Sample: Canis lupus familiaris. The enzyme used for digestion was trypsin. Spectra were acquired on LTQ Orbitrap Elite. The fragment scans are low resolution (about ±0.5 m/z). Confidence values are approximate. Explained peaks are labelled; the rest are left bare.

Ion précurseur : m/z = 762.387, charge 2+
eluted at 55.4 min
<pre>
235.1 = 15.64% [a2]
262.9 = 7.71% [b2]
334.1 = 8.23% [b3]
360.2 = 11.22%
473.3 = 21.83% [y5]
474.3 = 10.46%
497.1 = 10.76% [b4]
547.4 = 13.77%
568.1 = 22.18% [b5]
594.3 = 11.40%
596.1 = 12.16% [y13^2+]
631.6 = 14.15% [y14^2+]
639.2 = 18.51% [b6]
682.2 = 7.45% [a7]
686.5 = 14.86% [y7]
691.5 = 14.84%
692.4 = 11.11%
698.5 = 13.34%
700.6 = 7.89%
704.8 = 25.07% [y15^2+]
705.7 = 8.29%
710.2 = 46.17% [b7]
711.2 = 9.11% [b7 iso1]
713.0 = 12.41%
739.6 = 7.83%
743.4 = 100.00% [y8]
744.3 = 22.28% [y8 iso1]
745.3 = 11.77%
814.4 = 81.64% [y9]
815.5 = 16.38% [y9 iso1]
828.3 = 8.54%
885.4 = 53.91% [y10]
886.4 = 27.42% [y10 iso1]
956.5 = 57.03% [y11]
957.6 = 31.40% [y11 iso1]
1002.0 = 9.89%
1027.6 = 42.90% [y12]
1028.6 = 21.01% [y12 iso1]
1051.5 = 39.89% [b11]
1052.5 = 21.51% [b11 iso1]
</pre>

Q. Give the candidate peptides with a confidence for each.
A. DFAYAAAAGGRPGATK
Estimated confidence: high

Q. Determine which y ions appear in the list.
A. y5, y7, y8, y9, y10, y11, y12, y13, y14 and y15.

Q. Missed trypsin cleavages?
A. Zero missed sites.

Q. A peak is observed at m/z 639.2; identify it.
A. For m/z 639.2, the assignment is b6: the first 6 residues (DFAYAA), charge 1+.